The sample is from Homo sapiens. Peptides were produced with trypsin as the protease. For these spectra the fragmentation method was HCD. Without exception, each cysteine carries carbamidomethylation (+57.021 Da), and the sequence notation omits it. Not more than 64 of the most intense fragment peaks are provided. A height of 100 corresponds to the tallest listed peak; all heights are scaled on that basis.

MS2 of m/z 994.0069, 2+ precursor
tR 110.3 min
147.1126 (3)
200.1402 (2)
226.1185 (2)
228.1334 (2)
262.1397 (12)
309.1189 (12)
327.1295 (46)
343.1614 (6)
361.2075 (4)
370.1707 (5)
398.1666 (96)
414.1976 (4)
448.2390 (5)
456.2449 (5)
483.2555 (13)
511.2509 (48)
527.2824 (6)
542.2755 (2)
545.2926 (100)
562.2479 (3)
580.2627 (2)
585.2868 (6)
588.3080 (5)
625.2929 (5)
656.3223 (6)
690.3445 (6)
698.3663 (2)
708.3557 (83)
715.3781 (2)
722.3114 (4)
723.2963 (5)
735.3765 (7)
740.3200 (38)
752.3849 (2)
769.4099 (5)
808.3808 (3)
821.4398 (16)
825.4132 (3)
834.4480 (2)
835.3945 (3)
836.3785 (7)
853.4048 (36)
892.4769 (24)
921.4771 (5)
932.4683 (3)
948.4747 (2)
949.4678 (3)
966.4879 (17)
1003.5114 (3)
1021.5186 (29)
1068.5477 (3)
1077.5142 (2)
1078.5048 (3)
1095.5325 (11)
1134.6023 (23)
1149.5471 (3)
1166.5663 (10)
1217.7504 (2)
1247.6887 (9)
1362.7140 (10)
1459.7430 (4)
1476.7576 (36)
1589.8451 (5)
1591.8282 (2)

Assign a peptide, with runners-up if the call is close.
(pyro)-QSQAINDLLEAIYPSVDK (99%)

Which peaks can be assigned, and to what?
y1 147.1126, y2 262.1397, y3 361.2075, y4 448.2390, y5 545.2926, y6 708.3557, y7 821.4398, y8 892.4769, y9 1021.5186, y10 1134.6023, y11 1247.6887, y12 1362.7140, y13 1476.7576, y14 1589.8451, b3 327.1295, b4 398.1666, b5 511.2509, b6 625.2929, b7 740.3200, b8 853.4048, b9 966.4879, b10 1095.5325, b11 1166.5663, y5-H2O 527.2824, y6-H2O 690.3445, y9-H2O 1003.5114, y13-NH3 1459.7430, b3-H2O 309.1189, b7-H2O 722.3114, b7-NH3 723.2963, b8-H2O 835.3945, b8-NH3 836.3785, b9-H2O 948.4747, b9-NH3 949.4678, b10-H2O 1077.5142, b10-NH3 1078.5048, b11-NH3 1149.5471, a4 370.1707, a5 483.2555, a8 825.4132, int IN-CO 200.1402, int IN 228.1334, int IND 343.1614, int AIND 414.1976, int INDL 456.2449

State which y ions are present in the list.
y1, y2, y3, y4, y5, y6, y7, y8, y9, y10, y11, y12, y13 and y14.

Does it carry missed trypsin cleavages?
None present.

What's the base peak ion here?
At m/z 545.2926 the ion is y5, which denotes the last 5 residues (PSVDK), charge 1+.

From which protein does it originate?
Zinc finger protein 800 (ZNF800, Q2TB10), residues 109 to 126.